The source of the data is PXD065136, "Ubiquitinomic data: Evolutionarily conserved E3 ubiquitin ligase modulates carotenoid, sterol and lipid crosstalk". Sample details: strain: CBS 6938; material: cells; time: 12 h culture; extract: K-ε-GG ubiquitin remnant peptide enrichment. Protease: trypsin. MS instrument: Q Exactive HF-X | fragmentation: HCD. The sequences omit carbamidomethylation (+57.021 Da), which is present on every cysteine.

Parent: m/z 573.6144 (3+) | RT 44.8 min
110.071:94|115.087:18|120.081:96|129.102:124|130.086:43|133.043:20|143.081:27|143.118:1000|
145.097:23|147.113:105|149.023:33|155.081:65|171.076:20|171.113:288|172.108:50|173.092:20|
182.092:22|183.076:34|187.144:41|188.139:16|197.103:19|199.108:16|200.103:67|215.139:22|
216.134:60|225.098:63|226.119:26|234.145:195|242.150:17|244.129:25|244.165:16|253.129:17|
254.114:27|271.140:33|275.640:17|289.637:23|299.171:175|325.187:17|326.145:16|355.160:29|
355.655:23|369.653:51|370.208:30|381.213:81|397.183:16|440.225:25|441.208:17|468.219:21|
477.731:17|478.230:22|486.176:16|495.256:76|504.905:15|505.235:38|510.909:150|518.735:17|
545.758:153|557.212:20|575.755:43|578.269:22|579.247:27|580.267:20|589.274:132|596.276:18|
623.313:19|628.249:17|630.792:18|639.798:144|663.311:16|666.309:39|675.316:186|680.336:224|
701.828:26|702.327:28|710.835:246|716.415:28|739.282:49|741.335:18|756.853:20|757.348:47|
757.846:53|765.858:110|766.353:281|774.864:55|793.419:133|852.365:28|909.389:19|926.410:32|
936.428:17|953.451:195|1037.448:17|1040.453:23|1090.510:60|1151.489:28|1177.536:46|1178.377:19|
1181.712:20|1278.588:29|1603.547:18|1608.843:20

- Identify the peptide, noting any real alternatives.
  GIQAATSHCLGQNFSK, 99%

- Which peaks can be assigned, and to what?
  110.071 → imm. H
115.087 → int. AA-CO
120.081 → imm. F
129.102 → y1-H2O
130.086 → y1-NH3
133.043 → imm. C(cam)
143.081 → int. AA
143.118 → a2
145.097 → int. AT-CO
147.113 → y1
155.081 → int. AT-H2O
171.113 → b2
172.108 → int. QA-CO
173.092 → int. AT
197.103 → int. SH-CO
200.103 → int. QA
216.134 → y2-H2O
225.098 → int. SH
226.119 → int. AAT-H2O
234.145 → y2
242.150 → int. IQ
244.129 → int. AAT
271.140 → int. QAA
299.171 → b3
326.145 → int. TSH
370.208 → b4
381.213 → y3
397.183 → int. ATSH
468.219 → y8-H2O²⁺
478.230 → y4-NH3
486.176 → int. TSHC
495.256 → y4
545.758 → y9²⁺
580.267 → y10-H2O²⁺
589.274 → y10²⁺
623.313 → y5
630.792 → y11-H2O²⁺
639.798 → y11²⁺
663.311 → y6-NH3
666.309 → y12-H2O²⁺
675.316 → y12²⁺
680.336 → y6
701.828 → y13-H2O²⁺
702.327 → y13-NH3²⁺
710.835 → y13²⁺
765.858 → y14-H2O²⁺
766.353 → y14-NH3²⁺
774.864 → y14²⁺
793.419 → y7
909.389 → b9-NH3
926.410 → b9
936.428 → y8-NH3
953.451 → y8
1090.510 → y9
1177.536 → y10
1278.588 → y11

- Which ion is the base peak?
  The ion a2 gives the peak at m/z 143.118; it corresponds to the first 2 residues (GI), charge 1+, minus CO.